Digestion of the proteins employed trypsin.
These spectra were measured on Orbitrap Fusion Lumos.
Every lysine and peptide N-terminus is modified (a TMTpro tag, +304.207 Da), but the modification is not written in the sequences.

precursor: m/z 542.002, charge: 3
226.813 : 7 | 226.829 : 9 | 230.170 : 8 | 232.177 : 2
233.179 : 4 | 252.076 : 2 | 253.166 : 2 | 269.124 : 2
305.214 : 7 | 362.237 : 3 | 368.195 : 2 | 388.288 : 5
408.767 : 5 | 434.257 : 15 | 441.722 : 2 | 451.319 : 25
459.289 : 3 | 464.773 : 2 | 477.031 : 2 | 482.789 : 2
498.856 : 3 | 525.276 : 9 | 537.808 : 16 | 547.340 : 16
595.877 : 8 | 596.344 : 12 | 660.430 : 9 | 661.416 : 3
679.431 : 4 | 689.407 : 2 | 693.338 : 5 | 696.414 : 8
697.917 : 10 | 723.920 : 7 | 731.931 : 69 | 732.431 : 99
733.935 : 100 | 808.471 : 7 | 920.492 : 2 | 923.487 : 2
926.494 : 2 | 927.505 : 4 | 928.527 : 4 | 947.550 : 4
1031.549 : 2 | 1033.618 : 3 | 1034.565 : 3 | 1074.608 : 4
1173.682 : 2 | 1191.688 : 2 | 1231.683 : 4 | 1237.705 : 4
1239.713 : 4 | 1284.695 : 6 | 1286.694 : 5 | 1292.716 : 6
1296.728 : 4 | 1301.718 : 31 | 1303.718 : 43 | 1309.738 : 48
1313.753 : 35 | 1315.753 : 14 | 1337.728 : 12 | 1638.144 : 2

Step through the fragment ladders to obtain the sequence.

The precursor sits at m/z 542.002 with charge 3+, so the neutral mass is 1622.984 Da.

Here is the y series, read from the C-terminus and starting from water plus a proton (19.018):
y1 451.319: +432.301 = K(+304.21)
y3 679.431: +228.112 = perhaps D + L/I, or E + V, or M + P (order unknown)
y4 808.471: +129.040 = E
From the last y ion to the intact peptide (MH+): 815.52 = a gap that this step does not resolve

Reading the b ions from the N-terminus, with a proton (1.007) as the start:
b1 434.257: +433.250 = E with the terminal +304.21
b2 547.340: +113.083 = L/I
b3 660.430: +113.090 = L/I
b? 1074.608: +414.178 = a gap that this step does not resolve
b? 1173.682: +99.074 = V
Subtracting water and the last b ion from MH+: 432.30 = K(+304.21)

Across the two ladders, b 660.430 to the complement of y 808.471: 156.10 = R
Across the two ladders, b 1074.608 to the complement of y 679.431: 129.04 = E

Matched to ELIREEVK, 1622.985 Da calc. Caveat: nothing in these steps tells L from I.

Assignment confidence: confident
Interpreted peaks: 305.214 intact tag, 408.767 b4^2, 434.257 b1, 451.319 y1, 464.773 b5-NH3^2, 482.789 y5^2, 537.808 b6^2, 547.340 b2, 595.877 y7^2, 660.430 b3, 661.416 y3-H2O, 679.431 y3, 808.471 y4, 947.550 y5-NH3, 1074.608 b6, 1173.682 b7